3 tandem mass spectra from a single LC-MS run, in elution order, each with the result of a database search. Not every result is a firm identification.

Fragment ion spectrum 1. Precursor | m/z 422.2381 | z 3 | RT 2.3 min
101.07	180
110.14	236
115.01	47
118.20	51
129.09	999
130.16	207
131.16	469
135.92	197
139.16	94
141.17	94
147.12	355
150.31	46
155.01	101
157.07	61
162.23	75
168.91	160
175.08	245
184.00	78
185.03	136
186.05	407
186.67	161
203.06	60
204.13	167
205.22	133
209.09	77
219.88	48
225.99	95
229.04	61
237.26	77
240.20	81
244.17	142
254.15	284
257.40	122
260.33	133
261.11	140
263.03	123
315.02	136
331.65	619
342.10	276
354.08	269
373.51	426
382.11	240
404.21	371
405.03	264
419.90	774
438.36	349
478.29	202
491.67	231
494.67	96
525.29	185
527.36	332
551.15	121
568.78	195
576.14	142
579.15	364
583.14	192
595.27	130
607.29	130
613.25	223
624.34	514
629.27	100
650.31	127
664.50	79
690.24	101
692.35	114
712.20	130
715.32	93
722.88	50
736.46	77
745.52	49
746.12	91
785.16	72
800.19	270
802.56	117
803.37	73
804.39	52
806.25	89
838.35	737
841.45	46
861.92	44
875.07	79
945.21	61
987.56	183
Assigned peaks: nothing assigned
Leading candidate: unknown

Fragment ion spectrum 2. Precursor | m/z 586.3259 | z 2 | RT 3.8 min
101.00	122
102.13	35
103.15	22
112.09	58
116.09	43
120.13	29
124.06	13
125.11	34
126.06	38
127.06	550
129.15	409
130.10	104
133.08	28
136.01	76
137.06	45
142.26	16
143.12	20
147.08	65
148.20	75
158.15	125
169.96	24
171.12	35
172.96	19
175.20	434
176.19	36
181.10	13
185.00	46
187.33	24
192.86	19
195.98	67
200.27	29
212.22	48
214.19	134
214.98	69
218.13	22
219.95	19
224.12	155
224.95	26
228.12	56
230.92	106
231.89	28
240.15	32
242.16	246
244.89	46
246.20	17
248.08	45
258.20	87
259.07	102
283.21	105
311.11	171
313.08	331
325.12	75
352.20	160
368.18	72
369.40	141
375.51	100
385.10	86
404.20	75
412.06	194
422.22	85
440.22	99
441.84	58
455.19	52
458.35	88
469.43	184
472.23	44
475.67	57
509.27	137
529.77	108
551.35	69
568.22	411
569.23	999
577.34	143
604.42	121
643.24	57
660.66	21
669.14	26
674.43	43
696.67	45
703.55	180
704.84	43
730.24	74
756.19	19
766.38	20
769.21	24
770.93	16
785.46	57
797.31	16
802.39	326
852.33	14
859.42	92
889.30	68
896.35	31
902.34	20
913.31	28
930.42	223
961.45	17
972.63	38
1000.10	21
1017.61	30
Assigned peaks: y1 +R 175.20; y4 +PSI 472.23; y6 +GN 643.24; y7 +S 730.24; y8 +E 859.42; y9 +A 930.42; y10^2+ +K 529.77; b2 +LK 242.16; b3 +A 313.08; b8 797.31; y1-NH3 158.15; y4-NH3 455.19; b2-H2O 224.12; b6-H2O 568.22; a2 214.19; b6-NH3 or y5-NH3 569.23; parent-H2O^2+ 577.34
Leading candidate: LKAESGNPSIR (confidence 60%)

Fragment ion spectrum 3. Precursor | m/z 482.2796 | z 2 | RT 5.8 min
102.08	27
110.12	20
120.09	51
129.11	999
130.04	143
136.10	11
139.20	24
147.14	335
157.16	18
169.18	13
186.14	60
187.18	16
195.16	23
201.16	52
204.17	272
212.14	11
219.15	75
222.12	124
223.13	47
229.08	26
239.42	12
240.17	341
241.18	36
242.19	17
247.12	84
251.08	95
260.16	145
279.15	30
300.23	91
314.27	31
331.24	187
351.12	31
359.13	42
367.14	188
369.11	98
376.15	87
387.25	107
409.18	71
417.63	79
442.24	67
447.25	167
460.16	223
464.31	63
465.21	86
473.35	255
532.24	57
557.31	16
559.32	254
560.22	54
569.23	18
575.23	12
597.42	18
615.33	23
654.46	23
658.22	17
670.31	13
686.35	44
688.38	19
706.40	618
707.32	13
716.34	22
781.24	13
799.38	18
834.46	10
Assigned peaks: y1 +K 147.14; y2 +L 260.16; y3 +A 331.24; y4 +E 460.16; y5 +V 559.32; y6 +F 706.40; y1-H2O 129.11; y3-NH3 314.27; y4-H2O 442.24; b2-H2O 240.17; b3-H2O 387.25; b5-H2O 615.33; b6-H2O 686.35; a1 102.08; parent-H2O^2+ 473.35; immonium F 120.09; y5 M+1 560.22; y6 M+1 707.32
Leading candidate: EKFVEALK (confidence 99%)

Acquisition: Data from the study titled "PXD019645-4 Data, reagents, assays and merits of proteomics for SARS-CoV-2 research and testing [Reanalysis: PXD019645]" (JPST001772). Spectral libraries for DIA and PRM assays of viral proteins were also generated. The enzyme used for digestion was trypsin. Instrument for these spectra: Orbitrap Fusion Lumos. Fragments were measured at unit resolution, so match them within 0.5 m/z.